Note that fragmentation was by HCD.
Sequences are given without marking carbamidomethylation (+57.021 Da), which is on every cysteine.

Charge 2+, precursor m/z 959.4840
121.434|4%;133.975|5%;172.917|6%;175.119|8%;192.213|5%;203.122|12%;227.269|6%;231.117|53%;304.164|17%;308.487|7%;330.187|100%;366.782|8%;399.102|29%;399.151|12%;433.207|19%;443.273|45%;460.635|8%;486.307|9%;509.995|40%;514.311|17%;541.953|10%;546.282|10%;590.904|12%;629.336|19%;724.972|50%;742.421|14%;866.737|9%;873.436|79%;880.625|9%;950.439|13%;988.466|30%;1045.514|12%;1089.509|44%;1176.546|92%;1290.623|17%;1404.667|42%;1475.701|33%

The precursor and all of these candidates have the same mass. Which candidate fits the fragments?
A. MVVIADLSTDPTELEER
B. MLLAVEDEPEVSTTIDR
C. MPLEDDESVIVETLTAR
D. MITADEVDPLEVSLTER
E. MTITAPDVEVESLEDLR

A, that is, MVVIADLSTDPTELEER. Matching b and y ions: 15 for A, 1 for B, 1 for C, 3 for D and 1 for E.

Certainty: 99%
Peak identities: 175.119 (y1), 304.164 (y2), 433.207 (y3), 873.436 (y7), 988.466 (y8), 1089.509 (y9), 1176.546 (y10), 1404.667 (y12), 1475.701 (y13), 231.117 (b2), 330.187 (b3), 443.273 (b4), 514.311 (b5), 629.336 (b6), 742.421 (b7), 203.122 (a2)